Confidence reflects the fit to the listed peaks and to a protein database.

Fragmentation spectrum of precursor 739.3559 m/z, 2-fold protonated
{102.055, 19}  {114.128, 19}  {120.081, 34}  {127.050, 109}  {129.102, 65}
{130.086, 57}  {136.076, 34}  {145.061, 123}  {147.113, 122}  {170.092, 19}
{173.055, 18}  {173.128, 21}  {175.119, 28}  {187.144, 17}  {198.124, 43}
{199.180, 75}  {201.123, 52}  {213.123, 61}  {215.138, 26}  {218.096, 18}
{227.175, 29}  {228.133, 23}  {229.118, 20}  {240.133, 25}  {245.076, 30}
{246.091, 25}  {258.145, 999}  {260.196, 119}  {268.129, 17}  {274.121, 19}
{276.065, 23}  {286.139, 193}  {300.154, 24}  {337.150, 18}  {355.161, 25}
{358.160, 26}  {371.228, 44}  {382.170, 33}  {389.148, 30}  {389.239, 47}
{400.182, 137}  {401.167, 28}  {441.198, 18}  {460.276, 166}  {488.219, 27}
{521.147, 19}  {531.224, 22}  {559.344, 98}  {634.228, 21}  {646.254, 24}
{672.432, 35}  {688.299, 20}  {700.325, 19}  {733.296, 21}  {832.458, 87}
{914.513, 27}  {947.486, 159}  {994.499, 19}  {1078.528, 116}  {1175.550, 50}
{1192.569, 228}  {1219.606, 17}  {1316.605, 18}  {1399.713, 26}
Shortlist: {"[Carbamidomethyl]-DLNMDC[Carbamidomethyl]IVAEIK": "weak", "D[Carbamidomethyl]LNMDC[Carbamidomethyl]IVAEIK": "very weak"}
The doubt is over which residue is modified.
Source protein: Keratin, type II cuticular Hb3 (KRT83, P78385)
Taxon: Homo sapiens
Observed mass: 1476.697 Da
Interpreted peaks, assuming the first: 147.11 is y1; 260.20 is y2; 389.24 is y3; 460.28 is y4; 559.34 is y5; 672.43 is y6; 832.46 is y7; 947.49 is y8; 1078.53 is y9; 1192.57 is y10; 173.06 is b1; 286.14 is b2; 400.18 is b3; 531.22 is b4; 646.25 is b5; 129.10 is y1-H2O; 130.09 is y1-NH3; 371.23 is y3-H2O; 1175.55 is y10-NH3; 268.13 is b2-H2O; 382.17 is b3-H2O; 145.06 is a1; 258.15 is a2; 218.10 is internal NM-CO; 228.13 is internal LN; 246.09 is internal NM; 274.12 is internal C[Carbamidomethyl]I; 276.07 is internal DC[Carbamidomethyl]; 300.15 is internal VAE; 389.15 is internal DC[Carbamidomethyl]I; 488.22 is internal DC[Carbamidomethyl]IV; 521.15 is internal NMDC[Carbamidomethyl]; 102.06 is imm E

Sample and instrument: Source organism: Homo sapiens. Protease: trypsin. Data were collected with HCD fragmentation on Q Exactive.